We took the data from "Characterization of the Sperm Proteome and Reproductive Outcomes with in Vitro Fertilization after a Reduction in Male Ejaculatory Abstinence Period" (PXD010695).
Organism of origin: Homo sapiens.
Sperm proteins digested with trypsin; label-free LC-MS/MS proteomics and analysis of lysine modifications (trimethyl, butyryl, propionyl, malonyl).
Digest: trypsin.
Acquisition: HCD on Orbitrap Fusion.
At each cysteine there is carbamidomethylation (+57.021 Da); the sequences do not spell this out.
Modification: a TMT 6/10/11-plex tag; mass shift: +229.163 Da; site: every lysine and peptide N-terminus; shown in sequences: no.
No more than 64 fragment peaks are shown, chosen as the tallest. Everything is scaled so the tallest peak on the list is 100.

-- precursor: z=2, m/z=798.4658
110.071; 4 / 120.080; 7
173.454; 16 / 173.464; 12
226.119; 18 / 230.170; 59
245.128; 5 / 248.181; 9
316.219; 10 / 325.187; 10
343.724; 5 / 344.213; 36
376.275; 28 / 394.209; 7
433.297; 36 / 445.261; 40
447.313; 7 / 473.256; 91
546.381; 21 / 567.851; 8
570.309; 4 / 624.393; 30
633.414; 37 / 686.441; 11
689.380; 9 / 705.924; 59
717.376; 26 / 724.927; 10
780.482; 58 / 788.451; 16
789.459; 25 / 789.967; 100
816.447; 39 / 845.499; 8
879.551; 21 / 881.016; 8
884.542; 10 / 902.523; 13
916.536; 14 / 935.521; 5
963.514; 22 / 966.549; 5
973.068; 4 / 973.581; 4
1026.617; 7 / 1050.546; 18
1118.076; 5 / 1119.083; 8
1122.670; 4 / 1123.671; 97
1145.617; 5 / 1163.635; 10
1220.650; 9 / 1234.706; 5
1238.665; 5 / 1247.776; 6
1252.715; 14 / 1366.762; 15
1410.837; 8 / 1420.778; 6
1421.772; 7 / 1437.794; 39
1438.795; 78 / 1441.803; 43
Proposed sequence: NEPFVFSLGK
Reliability: 99%
Elemental formula: C70[13C]8H120N14[15N]2O19
Calculated monoisotopic mass: 1594.9125 Da
Precursor mass error: +2.9 ppm
Backbone bonds with an ion: 9 of 9
Source protein: Peptidyl-prolyl cis-trans isomerase FKBP5 (FKBP5, Q13451)
Taxon: Homo sapiens
Observed mass: 1594.917 Da
Order taken from the database: none
Interpreted peaks:
120.080,F immonium
230.170,tag ion
245.128,internal-PF
316.219,a1+
344.213,b1+
376.275,y1+
433.297,y2+
445.261,a2+
473.256,b2+
546.381,y3+
570.309,b3+
633.414,y4+
689.380,a4+
717.376,b4+
780.482,y5+
788.451,a5+
789.459,precursor-H2O++
816.447,b5+
879.551,y6+
935.521,a6+
963.514,b6+
1026.617,y7+
1050.546,b7+
1123.671,y8+
1145.617,b8-H2O+
1163.635,b8+
1220.650,b9+
1234.706,y9-H2O+
1252.715,y9+